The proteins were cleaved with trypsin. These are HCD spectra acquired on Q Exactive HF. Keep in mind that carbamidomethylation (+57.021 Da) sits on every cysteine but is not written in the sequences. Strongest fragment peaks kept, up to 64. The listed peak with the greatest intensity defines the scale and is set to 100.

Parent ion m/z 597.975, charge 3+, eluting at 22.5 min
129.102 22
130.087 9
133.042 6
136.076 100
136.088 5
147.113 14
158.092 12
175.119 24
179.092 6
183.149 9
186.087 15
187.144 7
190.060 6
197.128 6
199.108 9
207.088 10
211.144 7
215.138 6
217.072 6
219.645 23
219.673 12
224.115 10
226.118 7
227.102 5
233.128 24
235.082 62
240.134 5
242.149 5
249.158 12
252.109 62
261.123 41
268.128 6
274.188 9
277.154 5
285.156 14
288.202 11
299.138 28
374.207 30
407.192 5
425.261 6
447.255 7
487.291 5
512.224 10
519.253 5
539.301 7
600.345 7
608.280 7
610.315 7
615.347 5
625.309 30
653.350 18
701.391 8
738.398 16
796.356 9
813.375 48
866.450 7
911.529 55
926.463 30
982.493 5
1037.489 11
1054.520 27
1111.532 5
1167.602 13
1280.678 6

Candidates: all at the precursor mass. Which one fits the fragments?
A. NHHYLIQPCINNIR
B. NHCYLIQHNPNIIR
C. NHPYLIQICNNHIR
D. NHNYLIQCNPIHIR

Candidate C: NHPYLIQICNNHIR. Matching the b and y ions to the spectrum gives 3 for A, 3 for B, 16 for C and 4 for D.

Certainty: confident, 99%
Fragment annotation: {"Imm-C(cam)": 133.042, "Imm-Y": 136.076, "y1-NH3": 158.092, "y1": 175.119, "a2": 224.115, "PY-CO internal": 233.128, "b2-NH3": 235.082, "IQ internal": 242.149, "YL-CO internal": 249.158, "b2": 252.109, "PY internal": 261.123, "YL internal": 277.154, "y2": 288.202, "PYL internal": 374.207, "y6++": 407.192, "y3": 425.261, "PYLI internal": 487.291, "b4": 512.224, "y8-NH3++": 519.253, "y4": 539.301, "b5-NH3": 608.280, "PYLIQ internal": 615.347, "b5": 625.309, "y5": 653.350, "b6": 738.398, "y6-NH3": 796.356, "y6": 813.375, "b7": 866.450, "y7": 926.463, "y8-NH3": 1037.489, "y8": 1054.520, "y9": 1167.602, "y10": 1280.678}